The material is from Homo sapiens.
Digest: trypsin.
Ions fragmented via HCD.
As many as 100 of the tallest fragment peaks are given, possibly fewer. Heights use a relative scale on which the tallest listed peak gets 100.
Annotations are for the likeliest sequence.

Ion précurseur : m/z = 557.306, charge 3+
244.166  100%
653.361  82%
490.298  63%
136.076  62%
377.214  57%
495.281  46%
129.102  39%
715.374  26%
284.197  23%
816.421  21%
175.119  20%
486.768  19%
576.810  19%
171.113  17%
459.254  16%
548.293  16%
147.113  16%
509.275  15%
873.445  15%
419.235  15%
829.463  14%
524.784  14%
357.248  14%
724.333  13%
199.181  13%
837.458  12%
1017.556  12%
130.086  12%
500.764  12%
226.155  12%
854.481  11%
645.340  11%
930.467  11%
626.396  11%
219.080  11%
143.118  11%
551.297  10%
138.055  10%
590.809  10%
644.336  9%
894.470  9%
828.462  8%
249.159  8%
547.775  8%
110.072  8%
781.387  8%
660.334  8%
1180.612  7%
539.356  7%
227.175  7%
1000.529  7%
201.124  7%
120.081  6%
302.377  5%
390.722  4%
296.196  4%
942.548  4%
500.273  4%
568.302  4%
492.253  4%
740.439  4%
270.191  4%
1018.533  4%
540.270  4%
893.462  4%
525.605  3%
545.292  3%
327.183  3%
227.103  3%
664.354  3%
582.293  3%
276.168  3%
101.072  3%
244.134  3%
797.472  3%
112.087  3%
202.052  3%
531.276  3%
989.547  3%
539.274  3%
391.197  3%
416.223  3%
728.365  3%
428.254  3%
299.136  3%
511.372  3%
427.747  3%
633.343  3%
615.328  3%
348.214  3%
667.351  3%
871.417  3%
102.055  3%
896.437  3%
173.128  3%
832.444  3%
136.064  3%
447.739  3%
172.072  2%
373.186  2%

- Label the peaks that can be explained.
  y1 175.119 | y2 276.168 | y3 377.214 | y4 490.298 | y5 653.361 | y5^2 327.183 | y6 816.421 | y7 873.445 | y8 930.467 | b2 270.191 | b4 511.372 | b5 626.396 | b6 740.439 | b7 797.472 | b8 854.481 | b8^2 427.747 | b9 1017.556 | b9^2 509.275 | b10 1180.612 | b10^2 590.809 | b7-NH3^2 390.722 | b8-NH3 837.458 | b8-NH3^2 419.235 | b9-NH3 1000.529 | b9-H2O^2 500.273 | b9-NH3^2 500.764 | b10-NH3^2 582.293 | a9 989.547 | prec-H2O^3 551.297 | internal NG 172.072 | immonium R-NH3 112.087 | immonium Y 136.076

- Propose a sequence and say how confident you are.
  IRKLDNGGYYITTR (confidence 99%)

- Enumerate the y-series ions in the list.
  y1, y2, y3, y4, y5, y6, y7 and y8.

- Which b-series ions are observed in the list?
  b2, b4, b5, b6, b7, b8, b9 and b10.

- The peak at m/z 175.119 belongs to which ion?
  The annotation at m/z 175.119 is y1, which stands for the last residue (R), charge 1+.

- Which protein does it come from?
  Tyrosine-protein kinase Yes (YES1, P07947), residues 214 to 227; it is shared, with other genes numbering 1.